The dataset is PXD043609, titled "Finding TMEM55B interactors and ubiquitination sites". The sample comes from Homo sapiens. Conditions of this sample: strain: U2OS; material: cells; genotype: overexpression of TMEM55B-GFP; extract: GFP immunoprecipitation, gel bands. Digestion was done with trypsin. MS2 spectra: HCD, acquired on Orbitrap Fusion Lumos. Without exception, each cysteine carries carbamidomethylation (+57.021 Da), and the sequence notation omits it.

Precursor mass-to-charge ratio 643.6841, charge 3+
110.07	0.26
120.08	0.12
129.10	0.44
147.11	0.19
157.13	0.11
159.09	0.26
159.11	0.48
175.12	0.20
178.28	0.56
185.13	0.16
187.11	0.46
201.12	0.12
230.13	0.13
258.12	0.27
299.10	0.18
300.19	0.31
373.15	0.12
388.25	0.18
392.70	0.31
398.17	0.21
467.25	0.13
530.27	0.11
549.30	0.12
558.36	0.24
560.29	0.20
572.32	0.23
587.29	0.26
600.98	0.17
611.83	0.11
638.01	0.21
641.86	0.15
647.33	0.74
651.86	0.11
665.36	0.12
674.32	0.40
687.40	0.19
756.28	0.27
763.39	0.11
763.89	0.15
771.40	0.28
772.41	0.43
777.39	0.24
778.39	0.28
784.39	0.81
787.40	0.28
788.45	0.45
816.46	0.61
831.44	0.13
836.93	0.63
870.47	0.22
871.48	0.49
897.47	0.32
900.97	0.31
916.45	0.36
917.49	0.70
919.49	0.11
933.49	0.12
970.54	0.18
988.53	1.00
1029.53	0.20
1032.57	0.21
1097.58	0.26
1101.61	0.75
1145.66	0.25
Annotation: 110.07 [imm H], 120.08 [imm F], 129.10 [b2++], 159.09 [imm W], 175.12 [y1+], 392.70 [y6++], 549.30 [y9++], 560.29 [y4+], 600.98 [y15+++], 638.01 [prec-NH3+++], 641.86 [b11++], 647.33 [y5+], 763.39 [y13++], 763.89 [y13++ M+1], 784.39 [y6+], 836.93 [y14++], 897.47 [y7+], 900.97 [y15++], 919.49 [b8+], 1032.57 [b9+], 1097.58 [y9+], 1145.66 [b10+]
Sequences that fit: {"KKFEDALSLIHSAWQR": "very high, 99%"}
Modifications: none
Molecular formula: C88H137N25O24
Error: +1.9 ppm
Bond coverage: 10 of 15
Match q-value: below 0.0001
Protein's organism: Homo sapiens
Measured neutral mass: 1928.030 Da
Order taken from the database: E4-L7, A13-Q15